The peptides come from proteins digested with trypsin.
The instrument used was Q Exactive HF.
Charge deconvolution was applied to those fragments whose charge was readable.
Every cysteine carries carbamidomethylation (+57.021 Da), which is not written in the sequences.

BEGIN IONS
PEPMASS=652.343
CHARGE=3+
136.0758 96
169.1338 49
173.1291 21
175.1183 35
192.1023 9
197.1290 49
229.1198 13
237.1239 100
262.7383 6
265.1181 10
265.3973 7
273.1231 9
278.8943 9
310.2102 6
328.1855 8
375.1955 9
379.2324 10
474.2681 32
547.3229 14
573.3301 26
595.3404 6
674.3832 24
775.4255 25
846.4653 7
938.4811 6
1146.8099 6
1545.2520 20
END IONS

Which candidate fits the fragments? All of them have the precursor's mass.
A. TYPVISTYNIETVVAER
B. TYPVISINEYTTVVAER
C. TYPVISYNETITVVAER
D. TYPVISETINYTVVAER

B
Matched b and y ion counts: 6 for A, 8 for B, 6 for C and 6 for D.

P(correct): 99%
Fragment ions: 237.1239 [a2], 136.0758 [immonium Y], 197.1290 [int(PV)], 169.1338 [int(PV-CO)], 175.1183 [y1], 474.2681 [y4], 573.3301 [y5], 775.4255 [y7], 674.3832 [y6], 229.1198 [y4-NH3²⁺], 265.1181 [b2], 375.1955 [y3], 938.4811 [y8], 310.2102 [int(PVI)]